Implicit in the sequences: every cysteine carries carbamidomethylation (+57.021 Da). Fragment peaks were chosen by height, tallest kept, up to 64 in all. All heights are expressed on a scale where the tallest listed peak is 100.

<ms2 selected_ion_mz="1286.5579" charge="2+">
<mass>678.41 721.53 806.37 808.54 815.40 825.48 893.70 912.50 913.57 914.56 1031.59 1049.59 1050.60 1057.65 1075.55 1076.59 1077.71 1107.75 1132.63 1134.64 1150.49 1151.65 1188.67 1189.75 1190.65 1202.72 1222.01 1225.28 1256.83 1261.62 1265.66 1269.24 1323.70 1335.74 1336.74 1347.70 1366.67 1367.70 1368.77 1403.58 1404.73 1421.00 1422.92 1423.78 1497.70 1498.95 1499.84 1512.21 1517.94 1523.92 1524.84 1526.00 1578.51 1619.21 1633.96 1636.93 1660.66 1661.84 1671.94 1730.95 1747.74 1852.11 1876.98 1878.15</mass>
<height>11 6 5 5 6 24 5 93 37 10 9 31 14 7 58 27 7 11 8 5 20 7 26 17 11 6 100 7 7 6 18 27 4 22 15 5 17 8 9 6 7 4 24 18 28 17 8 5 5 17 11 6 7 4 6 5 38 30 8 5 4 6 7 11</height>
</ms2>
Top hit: [Carbamyl]-SLDDSCSQLTSFLYSFCQQSR
Probability: 0.85
Monoisotopic mass: 2571.1006 Da
Precursor error: +0.3 ppm
Explained intensity: 76%
Cleavages seen: 12 of 20
Stretches of unproven order: L2-D3, D4-C6, S7-Q8, C17-R21
Ion assignments:
y5 678.41
y6 825.48
y7 912.50
y8 1075.55
y9 1188.67
y10 1335.74
y11 1422.92
y12 1523.92
y13 1636.93
y15 1852.11
y18++ 1107.75
y20++ 1222.01
b6 721.53
b9 1049.59
b10 1150.49
b13 1497.70
b14 1660.66
b15 1747.74
y8-H2O 1057.65
y11-H2O 1404.73
b9-H2O 1031.59
b10-H2O 1132.63
b12-H2O 1366.67
b15-NH3 1730.95
b16-H2O 1876.98
y7 13C 913.57
b9 13C 1050.60
y8 13C 1076.59
b10 13C 1151.65
y9 13C 1189.75
y10 13C 1336.74
y11 13C 1423.78
y12 13C 1524.84
b14 13C 1661.84

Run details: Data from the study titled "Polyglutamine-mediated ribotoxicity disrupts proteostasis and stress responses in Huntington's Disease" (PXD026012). The study covers Homo sapiens and Mus musculus. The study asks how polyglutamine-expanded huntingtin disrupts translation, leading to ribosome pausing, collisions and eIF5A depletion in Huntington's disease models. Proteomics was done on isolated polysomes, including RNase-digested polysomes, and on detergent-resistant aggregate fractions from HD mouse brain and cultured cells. Sample conditions: method: CID, ion trap MS/MS peak list (MaxQuant). Proteins were subjected to digestion with trypsin. Fragment masses are of low resolution, good to about 0.5 m/z.